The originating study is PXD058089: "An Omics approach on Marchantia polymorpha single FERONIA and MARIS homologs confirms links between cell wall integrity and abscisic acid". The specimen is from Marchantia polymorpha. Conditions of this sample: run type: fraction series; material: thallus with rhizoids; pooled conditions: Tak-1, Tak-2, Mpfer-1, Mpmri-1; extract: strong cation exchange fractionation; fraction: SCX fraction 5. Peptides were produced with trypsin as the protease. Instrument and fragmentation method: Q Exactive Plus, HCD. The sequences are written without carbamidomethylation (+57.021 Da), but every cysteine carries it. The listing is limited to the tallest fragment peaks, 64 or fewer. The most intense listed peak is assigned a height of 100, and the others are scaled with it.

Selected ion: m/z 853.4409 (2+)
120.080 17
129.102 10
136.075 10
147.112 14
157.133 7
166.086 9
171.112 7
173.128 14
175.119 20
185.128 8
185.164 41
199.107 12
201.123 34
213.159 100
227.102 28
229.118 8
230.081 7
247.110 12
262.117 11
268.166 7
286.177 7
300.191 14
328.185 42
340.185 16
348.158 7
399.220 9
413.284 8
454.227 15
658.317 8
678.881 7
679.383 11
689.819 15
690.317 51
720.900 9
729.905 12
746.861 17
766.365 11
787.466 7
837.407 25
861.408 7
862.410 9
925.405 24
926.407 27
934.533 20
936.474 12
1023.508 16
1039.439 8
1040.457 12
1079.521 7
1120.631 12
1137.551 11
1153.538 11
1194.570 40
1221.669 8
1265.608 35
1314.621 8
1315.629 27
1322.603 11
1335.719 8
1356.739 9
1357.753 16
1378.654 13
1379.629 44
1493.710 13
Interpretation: VLDIAGNSVASDEIFR
Est. probability: 0.99
Modifications: none
Precursor error: -0.6 ppm
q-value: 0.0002
From protein: Geranylgeranyl transferase type-2 subunit alpha (AXG93_1774s1030, A0A176W1Q8)
Location: 650-665
Measured neutral mass: 1704.867 Da
Marked peaks:
120.080 17 imm F
129.102 10 unassigned
136.075 10 unassigned
147.112 14 unassigned
157.133 7 unassigned
166.086 9 unassigned
171.112 7 unassigned
173.128 14 unassigned
175.119 20 y1
185.128 8 unassigned
185.164 41 a2
199.107 12 unassigned
201.123 34 unassigned
213.159 100 b2
227.102 28 unassigned
229.118 8 unassigned
230.081 7 unassigned
247.110 12 unassigned
262.117 11 unassigned
268.166 7 unassigned
286.177 7 unassigned
300.191 14 a3
328.185 42 b3
340.185 16 unassigned
348.158 7 unassigned
399.220 9 unassigned
413.284 8 unassigned
454.227 15 unassigned
658.317 8 unassigned
678.881 7 unassigned
679.383 11 unassigned
689.819 15 unassigned
690.317 51 unassigned
720.900 9 unassigned
729.905 12 unassigned
746.861 17 unassigned
766.365 11 y6
787.466 7 unassigned
837.407 25 y7
861.408 7 unassigned
862.410 9 unassigned
925.405 24 unassigned
926.407 27 unassigned
934.533 20 unassigned
936.474 12 y8
1023.508 16 y9
1039.439 8 unassigned
1040.457 12 unassigned
1079.521 7 unassigned
1120.631 12 unassigned
1137.551 11 y10
1153.538 11 unassigned
1194.570 40 y11
1221.669 8 unassigned
1265.608 35 y12
1314.621 8 unassigned
1315.629 27 unassigned
1322.603 11 unassigned
1335.719 8 unassigned
1356.739 9 unassigned
1357.753 16 unassigned
1378.654 13 unassigned
1379.629 44 unassigned
1493.710 13 y14
Likely also present: SLVANTSVFASQVVGVK/2 at m/z 853.48, with y1 = 147.112; b2 = 201.123; y8 = 787.466; y9 = 934.533; y11 = 1120.631; y13 = 1335.719